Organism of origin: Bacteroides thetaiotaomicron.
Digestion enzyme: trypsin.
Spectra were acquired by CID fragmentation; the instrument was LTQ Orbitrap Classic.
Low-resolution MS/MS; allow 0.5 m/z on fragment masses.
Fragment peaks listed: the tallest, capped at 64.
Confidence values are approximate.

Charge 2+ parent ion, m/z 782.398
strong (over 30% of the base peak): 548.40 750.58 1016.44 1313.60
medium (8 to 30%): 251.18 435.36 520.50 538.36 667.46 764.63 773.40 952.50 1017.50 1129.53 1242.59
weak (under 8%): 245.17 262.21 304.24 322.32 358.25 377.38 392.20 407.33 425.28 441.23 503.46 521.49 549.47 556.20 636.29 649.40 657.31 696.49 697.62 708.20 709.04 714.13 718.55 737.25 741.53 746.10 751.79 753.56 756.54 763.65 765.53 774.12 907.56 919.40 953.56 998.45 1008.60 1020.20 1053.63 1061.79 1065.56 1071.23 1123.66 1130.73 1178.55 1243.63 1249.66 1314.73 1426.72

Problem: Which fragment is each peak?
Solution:
* 441.23 = y3
* 556.20 = y4
* 657.31 = y5
* 919.40 = y7
* 1016.44 = y8
* 1129.53 = y9
* 1242.59 = y10
* 1313.60 = y11
* 1426.72 = y12
* 714.13 = y12²⁺
* 251.18 = b2
* 322.32 = b3
* 435.36 = b4
* 548.40 = b5
* 907.56 = b8
* 1008.60 = b9
* 1123.66 = b10
* 538.36 = y4-H2O
* 998.45 = y8-H2O
* 304.24 = b3-H2O
* 407.33 = a4
* 520.50 = a5
* 773.40 = precursor-H2O²⁺
* 549.47 = b5 isotope
* 1017.50 = y8 isotope
* 1243.63 = y10 isotope
* 1314.73 = y11 isotope

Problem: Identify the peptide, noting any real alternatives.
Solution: HLALLPYVTDM[Oxidation]M[Oxidation]K
Confidence: 99%

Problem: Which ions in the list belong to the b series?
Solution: b2, b3, b4, b5, b8, b9 and b10.

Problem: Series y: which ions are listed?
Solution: y3, y4, y5, y7, y8, y9, y10, y11 and y12.

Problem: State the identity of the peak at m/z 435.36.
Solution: m/z 435.36 = b4; the first 4 residues (HLAL), charge 1+.

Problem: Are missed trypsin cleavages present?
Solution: None.